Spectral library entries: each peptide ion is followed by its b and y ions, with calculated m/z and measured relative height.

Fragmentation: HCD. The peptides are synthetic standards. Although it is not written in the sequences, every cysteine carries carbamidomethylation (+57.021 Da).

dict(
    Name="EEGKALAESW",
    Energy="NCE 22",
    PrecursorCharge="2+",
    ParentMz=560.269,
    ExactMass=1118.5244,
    masses=[205.097, 259.092, 292.129, 414.709, 421.172, 458.225, 492.209, 515.246, 605.293, 628.330, 676.330, 699.367, 828.410, 861.446, 915.442, 990.489],
    heights=[700, 80, 1000, 30, 100, 60, 160, 10, 30, 80, 30, 50, 260, 160, 270, 10],
    annotation=["y1", "b2", "y2", "b8++", "y3", "b9++", "y4", "b5", "y5", "b6", "y6", "b7", "b8", "y8", "b9", "y9"]
)

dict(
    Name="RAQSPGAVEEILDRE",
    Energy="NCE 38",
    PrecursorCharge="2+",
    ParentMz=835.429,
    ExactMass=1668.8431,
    masses=[148.060, 228.146, 304.162, 334.677, 356.204, 384.212, 419.188, 443.236, 448.733, 513.254, 532.273, 569.796, 597.310, 614.314, 645.357, 668.347, 761.902, 767.416, 774.399, 896.458, 903.442, 1002.510, 1025.501, 1073.547, 1130.569, 1138.585, 1227.622, 1251.669, 1314.654, 1366.696, 1442.712, 1513.749],
    heights=[50, 60, 1000, 40, 80, 90, 80, 150, 70, 50, 60, 20, 60, 40, 250, 240, 150, 200, 170, 300, 80, 60, 570, 50, 80, 150, 320, 60, 130, 340, 50, 80],
    annotation=["y1", "b2", "y2", "b7++", "b3", "b8++", "y3", "b4", "b9++", "b10++", "y4", "b11++", "b6", "y11++", "y5", "b7", "b14++", "b8", "y6", "b9", "y7", "y8", "b10", "y9", "y10", "b11", "y11", "b12", "y12", "b13", "y13", "y14"]
)

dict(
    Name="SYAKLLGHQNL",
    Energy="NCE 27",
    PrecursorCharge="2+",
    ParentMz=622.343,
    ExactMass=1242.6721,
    masses=[132.102, 246.145, 251.103, 322.140, 374.203, 435.745, 450.235, 461.777, 497.296, 499.775, 511.262, 556.796, 563.319, 568.284, 578.827, 676.403, 681.368, 733.424, 794.452, 870.483, 922.547, 993.584, 998.542],
    heights=[70, 200, 550, 290, 260, 70, 170, 240, 640, 740, 190, 1000, 500, 930, 120, 620, 620, 120, 770, 640, 380, 510, 300],
    annotation=["y1", "y2", "b2", "b3", "y3", "b8++", "b4", "y8++", "y9++", "b9++", "y4", "b10++", "b5", "y5", "y10++", "b6", "y6", "b7", "y7", "b8", "y8", "y9", "b9"]
)

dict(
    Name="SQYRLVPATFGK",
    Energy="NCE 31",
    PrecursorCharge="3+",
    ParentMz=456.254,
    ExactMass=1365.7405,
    masses=[147.113, 204.134, 216.098, 268.135, 310.674, 324.677, 351.203, 360.208, 452.250, 523.287, 535.262, 576.332, 620.340, 640.362, 648.346, 719.409, 747.415],
    heights=[70, 190, 130, 110, 540, 60, 230, 470, 250, 220, 360, 210, 1000, 10, 480, 180, 220],
    annotation=["y1", "y2", "b2", "b4++", "y6++", "b5++", "y3", "y7++", "y4", "y5", "b4", "y10++", "y6", "y11++", "b5", "y7", "b6"]
)